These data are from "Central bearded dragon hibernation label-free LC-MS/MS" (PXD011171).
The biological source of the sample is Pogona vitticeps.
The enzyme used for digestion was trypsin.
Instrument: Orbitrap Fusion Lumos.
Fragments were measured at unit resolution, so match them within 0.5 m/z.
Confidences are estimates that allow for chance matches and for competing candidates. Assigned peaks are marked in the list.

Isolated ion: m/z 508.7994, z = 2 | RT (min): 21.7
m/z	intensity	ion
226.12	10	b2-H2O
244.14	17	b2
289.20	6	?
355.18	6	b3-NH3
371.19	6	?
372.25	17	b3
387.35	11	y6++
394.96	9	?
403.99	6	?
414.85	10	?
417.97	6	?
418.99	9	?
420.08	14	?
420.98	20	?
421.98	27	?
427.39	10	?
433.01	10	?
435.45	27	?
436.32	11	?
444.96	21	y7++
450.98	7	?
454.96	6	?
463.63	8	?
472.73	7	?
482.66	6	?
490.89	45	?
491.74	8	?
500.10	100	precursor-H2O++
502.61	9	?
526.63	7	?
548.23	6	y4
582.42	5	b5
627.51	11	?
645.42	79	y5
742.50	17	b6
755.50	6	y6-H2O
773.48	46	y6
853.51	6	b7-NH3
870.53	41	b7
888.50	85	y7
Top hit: KDKPLC[Carbamidomethyl]KK
Confidence: 99%
PTMs: carbamidomethylation on C6
Elemental formula: C44H81N13O12S
Calculated monoisotopic mass: 1015.5848 Da
Mass error: -0.6 ppm
Share of listed intensity explained: 62%
Bonds covered: 7 of 7
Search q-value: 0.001